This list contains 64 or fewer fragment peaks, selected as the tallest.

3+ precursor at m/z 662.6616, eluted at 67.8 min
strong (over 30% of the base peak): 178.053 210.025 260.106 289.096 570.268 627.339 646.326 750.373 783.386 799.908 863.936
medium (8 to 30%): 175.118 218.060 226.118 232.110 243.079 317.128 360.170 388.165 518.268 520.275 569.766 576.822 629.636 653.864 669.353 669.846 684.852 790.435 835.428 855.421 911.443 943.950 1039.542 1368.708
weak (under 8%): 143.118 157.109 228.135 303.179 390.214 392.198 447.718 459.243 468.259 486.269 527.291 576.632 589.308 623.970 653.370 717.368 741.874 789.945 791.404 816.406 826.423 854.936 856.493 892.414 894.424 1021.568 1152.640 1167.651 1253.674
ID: VC(+57.02)GAVMDTLKQHGAGAGGTR [high]
Modified residues: carbamidomethylation on C2
Error: +2.9 ppm
Bonds covered: 16 of 19
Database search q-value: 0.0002
Protein: 5-aminolevulinate synthase, non-specific, mitochondrial (ALAS1, P13196)
Measured neutral mass: 1984.963 Da
Residues whose order the peaks leave open: G15-A16, G17-T19
Marked peaks: 175.118 y1+; 390.214 y4+; 518.268 y6+; 589.308 y7+; 646.326 y8+; 783.386 y9+; 392.198 y9++; 911.443 y10+; 1039.542 y11+; 520.275 y11++; 576.822 y12++; 1253.674 y13+; 627.339 y13++; 1368.708 y14+; 684.852 y14++; 750.373 y15++; 799.908 y16++; 835.428 y17++; 863.936 y18++; 943.950 y19++; 629.636 y19+++; 260.106 b2+; 317.128 b3+; 388.165 b4+; 157.109 y1-H2O+; 894.424 y10-NH3+; 447.718 y10-NH3++; 791.404 y16-NH3++; 826.423 y17-H2O++; 854.936 y18-H2O++; 855.421 y18-NH3++; 232.110 a2+; 360.170 a4+; 218.060 internal C(+57.02)G; 228.135 internal GAV; 289.096 internal C(+57.02)GA

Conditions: Species in the dataset: Homo sapiens and Mus musculus. Protease: trypsin. Spectra were acquired on Q Exactive.